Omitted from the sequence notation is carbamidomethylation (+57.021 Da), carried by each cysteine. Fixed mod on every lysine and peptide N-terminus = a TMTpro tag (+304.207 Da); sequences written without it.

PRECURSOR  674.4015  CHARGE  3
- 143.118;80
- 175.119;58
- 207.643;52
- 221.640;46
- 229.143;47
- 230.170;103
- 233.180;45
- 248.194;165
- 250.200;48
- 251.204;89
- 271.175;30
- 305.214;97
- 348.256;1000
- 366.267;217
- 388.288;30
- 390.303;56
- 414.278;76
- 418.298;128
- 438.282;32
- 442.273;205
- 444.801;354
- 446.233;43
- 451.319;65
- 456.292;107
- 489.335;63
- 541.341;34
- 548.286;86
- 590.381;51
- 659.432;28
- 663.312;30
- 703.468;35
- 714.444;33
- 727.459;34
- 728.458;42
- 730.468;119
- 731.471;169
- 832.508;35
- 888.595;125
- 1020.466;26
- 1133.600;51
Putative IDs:
1. LATLEGEDPALRK | 99%
Calculated mass: 2020.1814 Da
Precursor error: +0.6 ppm
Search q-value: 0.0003
Neutral mass: 2020.183 Da
Residues the ladder does not order: G6-D8, P9-R12
Matched peaks: 444.801 = y5^2, 418.298 = b1, 888.595 = y5, 305.214 = intact tag, 451.319 = y1, 489.335 = b2, 390.303 = a1, 590.381 = b3, 1133.600 = b8, 832.508 = b5, 703.468 = b4, 438.282 = int. PALR

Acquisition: Sample organism: Rattus norvegicus. Conditions of this sample: material: whole brain. The proteins underwent trypsin digestion. The fragmentation method was HCD, and the measurements were made on Orbitrap Fusion.